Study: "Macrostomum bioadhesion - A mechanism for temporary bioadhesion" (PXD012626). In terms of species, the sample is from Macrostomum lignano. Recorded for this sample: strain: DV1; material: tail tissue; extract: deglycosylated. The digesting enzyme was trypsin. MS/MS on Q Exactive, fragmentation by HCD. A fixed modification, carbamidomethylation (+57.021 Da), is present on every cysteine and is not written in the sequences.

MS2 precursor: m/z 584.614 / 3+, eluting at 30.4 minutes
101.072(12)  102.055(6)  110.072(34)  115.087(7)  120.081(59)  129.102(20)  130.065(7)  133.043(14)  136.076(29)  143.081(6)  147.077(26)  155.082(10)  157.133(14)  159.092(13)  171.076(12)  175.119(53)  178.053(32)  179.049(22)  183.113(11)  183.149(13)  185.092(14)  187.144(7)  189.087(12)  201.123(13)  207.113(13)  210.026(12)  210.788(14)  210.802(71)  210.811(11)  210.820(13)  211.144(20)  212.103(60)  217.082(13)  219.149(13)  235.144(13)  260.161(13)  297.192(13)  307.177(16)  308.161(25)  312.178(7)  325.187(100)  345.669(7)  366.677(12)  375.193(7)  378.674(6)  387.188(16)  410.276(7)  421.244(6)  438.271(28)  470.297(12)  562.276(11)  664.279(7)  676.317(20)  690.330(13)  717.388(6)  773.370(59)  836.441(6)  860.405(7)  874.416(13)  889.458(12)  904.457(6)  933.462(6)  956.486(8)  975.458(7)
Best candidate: GPHGEWLTTPNSYHR (confidence 99%)
PTMs: none; Theoretical neutral mass: 1750.8176 Da; Explained intensity: 26%; Backbone bonds with an ion: 9 of 14; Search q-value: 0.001; Observed mass: 1750.820 Da
Annotation:
y(1) 175.119
y(2) 312.178
y(4) 562.276
y(5) 676.317
y(6) 773.370
y(6)(2+) 387.188
y(7) 874.416
y(8) 975.458
b(2) 155.082
b(6) 664.279
y(6)-NH3(2+) 378.674
b(8)-H2O 860.405
Imm-E 102.055
Imm-H 110.072
Imm-Y 136.076
Imm-W 159.092